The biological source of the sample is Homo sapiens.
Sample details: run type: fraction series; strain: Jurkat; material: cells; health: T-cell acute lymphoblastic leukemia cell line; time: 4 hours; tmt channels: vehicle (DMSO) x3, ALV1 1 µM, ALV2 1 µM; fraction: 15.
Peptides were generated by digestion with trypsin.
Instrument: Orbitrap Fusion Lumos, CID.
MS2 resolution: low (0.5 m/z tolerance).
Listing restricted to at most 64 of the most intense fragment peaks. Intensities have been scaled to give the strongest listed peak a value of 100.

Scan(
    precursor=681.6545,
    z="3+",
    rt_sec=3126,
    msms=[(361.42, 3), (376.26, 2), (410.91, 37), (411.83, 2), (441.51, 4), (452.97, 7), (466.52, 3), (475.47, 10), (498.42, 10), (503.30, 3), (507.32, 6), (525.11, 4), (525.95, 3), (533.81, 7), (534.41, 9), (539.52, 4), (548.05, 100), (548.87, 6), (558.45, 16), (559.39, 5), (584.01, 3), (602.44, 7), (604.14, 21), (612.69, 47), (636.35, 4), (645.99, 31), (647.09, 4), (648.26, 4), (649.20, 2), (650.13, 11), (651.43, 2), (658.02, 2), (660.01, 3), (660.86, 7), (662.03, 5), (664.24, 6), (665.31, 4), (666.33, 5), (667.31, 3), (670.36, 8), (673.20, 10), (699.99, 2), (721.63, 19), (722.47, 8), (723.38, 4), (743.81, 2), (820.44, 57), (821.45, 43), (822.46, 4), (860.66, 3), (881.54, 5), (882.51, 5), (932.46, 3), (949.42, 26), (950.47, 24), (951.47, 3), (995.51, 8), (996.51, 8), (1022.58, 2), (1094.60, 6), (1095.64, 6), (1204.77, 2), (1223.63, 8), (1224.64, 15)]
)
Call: (+229.16)-NTIYC(+57.02)NVEPSESNMR
Posterior probability: 99%
Elemental formula: C81[13C]4H136N23[15N]O30S2; Calculated mass: 2041.9400 Da; Error: +0.8 ppm; Share of listed intensity explained: 55%; Bond coverage: 9 of 14; Species: Homo sapiens; Precursor neutral mass: 2041.942 Da; Residues the ladder does not order: N1-I3, S12-R15
Identified fragments: {"b7++": 548.05, "y7": 820.44, "b8++": 612.69, "y7++": 410.91, "y8": 949.42, "b4": 721.63, "b3": 558.45, "y8++": 475.47, "b6++": 498.42, "b8": 1223.63, "b6": 995.51, "b4 isotope": 722.47, "b9++": 660.86, "b7": 1094.60, "y4": 507.32, "b5": 881.54, "b3 isotope": 559.39, "y5": 636.35, "y8-NH3": 932.46}